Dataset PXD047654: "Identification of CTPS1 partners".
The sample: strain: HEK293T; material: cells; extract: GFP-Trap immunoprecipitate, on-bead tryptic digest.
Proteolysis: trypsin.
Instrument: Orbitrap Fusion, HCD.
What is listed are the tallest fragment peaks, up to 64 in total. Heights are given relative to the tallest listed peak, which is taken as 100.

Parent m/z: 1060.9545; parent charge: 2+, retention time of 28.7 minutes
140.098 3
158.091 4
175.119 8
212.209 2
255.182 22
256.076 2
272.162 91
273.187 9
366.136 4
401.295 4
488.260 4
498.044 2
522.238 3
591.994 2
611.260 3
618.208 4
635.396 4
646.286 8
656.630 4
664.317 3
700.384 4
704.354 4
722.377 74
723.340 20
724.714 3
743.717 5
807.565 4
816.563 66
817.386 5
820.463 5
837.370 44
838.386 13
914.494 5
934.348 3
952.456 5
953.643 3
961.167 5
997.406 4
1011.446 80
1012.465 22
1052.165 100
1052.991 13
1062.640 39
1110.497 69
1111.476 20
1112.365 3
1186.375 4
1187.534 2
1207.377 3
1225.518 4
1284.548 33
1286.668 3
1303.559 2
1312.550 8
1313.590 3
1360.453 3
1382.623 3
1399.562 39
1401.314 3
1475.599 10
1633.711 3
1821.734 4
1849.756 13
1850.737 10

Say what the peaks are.
158.091  y1-17
175.119  y1
272.162  y2
366.136  internal YSD
488.260  y4
522.238  internal SDRY
704.354  y6-18
722.377  y6
837.370  y7
838.386  y7 isotope
1011.446  b9
1012.465  b9 isotope
1110.497  y10
1225.518  y11
1284.548  b12
1312.550  y12
1399.562  b13
1475.599  y13
1633.711  b15
1849.756  b17
1850.737  b17 isotope

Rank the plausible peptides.
LSSSDRYSDASDDSFSEPR
Confidence: 0.99